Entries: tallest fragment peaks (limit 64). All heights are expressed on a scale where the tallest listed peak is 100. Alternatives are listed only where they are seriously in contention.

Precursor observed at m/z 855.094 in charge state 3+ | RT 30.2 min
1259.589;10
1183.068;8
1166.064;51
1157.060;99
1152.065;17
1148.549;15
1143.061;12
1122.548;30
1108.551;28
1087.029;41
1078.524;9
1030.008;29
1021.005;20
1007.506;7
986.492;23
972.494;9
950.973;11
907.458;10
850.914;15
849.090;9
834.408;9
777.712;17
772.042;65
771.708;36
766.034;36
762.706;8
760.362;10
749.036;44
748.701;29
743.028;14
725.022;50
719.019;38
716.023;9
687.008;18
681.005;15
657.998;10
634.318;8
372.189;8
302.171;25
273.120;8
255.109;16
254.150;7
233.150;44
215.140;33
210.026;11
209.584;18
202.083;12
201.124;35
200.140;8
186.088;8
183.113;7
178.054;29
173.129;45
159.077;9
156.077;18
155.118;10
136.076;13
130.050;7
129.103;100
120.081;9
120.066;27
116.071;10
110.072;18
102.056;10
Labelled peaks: 120.066 [y1 +T]; 233.150 [y2 +L]; 200.140 [b2 +KA]; 1259.589 [b12]; 850.914 [b16²⁺]; 907.458 [b17²⁺ +L]; 950.973 [b18²⁺ +S]; 986.492 [b19²⁺ +A]; 1030.008 [b20²⁺ +S]; 1087.029 [b21²⁺ +N]; 1122.548 [b22²⁺ +A]; 1166.064 [b23²⁺ +S]; 102.056 [y1-H2O]; 215.140 [y2-H2O]; 302.171 [y3-H2O]; 183.113 [b2-NH3]; 254.150 [b3-NH3]; 1021.005 [b20-H2O²⁺]; 1078.524 [b21-NH3²⁺]; 1157.060 [b23-H2O²⁺]; 849.090 [p-H2O³⁺]; 255.109 [int. ASN-H2O]; 273.120 [int. ASN]
Possible sequences:
* KAAESERTEAADRVGELSASNASLT: probable, 90%
Formula: C103H175N33O43; Theoretical neutral mass: 2562.2522 Da; Bonds covered: 11 of 24; Observed mass: 2562.260 Da; Residues the ladder does not order: K1-A2, A3-D12, R13-E16

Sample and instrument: Species: Macrostomum lignano. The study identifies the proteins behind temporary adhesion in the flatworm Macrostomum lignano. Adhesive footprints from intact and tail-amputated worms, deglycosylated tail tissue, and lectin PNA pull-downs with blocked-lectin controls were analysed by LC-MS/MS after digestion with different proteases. The sample: strain: DV1; material: tail tissue; extract: deglycosylated. The enzyme used for digestion was Lys-N. MS/MS on Q Exactive, fragmentation by HCD.